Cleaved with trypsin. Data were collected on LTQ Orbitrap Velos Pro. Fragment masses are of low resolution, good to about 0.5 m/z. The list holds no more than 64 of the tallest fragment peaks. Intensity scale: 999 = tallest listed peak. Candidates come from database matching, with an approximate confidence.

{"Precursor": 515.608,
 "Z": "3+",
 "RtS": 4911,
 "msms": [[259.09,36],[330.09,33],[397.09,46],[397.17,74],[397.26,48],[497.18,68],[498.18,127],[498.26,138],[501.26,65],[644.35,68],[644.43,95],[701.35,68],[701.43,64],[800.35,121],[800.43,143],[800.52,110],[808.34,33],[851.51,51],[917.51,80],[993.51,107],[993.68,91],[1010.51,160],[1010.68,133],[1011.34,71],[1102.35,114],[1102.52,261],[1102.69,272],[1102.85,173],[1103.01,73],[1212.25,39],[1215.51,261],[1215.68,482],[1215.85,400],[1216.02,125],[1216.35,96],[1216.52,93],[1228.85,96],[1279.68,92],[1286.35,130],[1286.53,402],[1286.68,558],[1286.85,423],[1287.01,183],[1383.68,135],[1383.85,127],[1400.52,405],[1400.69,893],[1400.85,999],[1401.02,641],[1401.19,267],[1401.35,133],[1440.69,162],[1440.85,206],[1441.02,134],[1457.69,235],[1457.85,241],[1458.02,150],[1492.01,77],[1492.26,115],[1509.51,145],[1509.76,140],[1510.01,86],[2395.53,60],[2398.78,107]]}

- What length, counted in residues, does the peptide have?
  13 residues in total.

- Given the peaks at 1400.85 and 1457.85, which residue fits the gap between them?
  Spacing 57.00 -> glycine (G), residue mass 57.02.

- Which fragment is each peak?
  808.34 y6, 1102.69 y8 +FF, 1215.68 y9 +L, 1286.68 y10 +A, 644.35 y10 2+, 1400.85 y11 +N, 701.35 y11 2+, 1457.85 y12 +G, 259.09 b3 +SGN, 330.09 b4 +A, 1383.85 y11-NH3, 1440.85 y12-NH3

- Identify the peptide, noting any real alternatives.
  #1 SGNALFFIEQYKK (high, 85%)

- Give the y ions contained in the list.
  y6, y8, y9, y10, y11 and y12.

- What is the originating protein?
  Glutamate--tRNA ligase (gltX, Q6MUA6, Mycoplasma mycoides), residues 258 to 270.

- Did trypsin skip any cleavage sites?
  1; cleavage was missed after K12.